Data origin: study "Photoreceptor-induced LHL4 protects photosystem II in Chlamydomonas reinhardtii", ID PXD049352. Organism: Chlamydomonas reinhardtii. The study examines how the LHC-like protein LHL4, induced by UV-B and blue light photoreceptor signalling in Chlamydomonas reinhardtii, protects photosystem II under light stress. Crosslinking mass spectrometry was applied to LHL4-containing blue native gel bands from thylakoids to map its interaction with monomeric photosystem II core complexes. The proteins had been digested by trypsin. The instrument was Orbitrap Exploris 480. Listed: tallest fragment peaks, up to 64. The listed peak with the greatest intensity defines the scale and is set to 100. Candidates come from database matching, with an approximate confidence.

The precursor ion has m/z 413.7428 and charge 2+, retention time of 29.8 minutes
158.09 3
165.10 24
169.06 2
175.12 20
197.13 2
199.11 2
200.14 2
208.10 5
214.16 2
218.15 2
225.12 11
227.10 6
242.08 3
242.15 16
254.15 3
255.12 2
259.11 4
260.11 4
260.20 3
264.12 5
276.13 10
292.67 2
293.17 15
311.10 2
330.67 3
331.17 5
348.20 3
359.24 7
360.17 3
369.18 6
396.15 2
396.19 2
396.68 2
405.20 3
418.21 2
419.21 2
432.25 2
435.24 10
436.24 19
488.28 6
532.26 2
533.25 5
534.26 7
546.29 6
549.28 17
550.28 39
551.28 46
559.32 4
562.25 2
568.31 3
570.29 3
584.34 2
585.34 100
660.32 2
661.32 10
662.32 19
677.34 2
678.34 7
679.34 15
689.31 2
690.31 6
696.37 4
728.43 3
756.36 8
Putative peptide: LQPEIAR
Match confidence: 90%
Modified residues: none; Monoisotopic mass: 825.4709 Da; Neutral mass: 825.471 Da
Peak annotations: 585.34 -> y5; 175.12 -> y1; 242.15 -> b2; 293.17 -> y5^2; 225.12 -> b2-NH3; 359.24 -> y3; 488.28 -> y4; 696.37 -> y6-NH3; 348.20 -> y6-H2O^2; 568.31 -> y5-NH3; 158.09 -> y1-NH3; 214.16 -> a2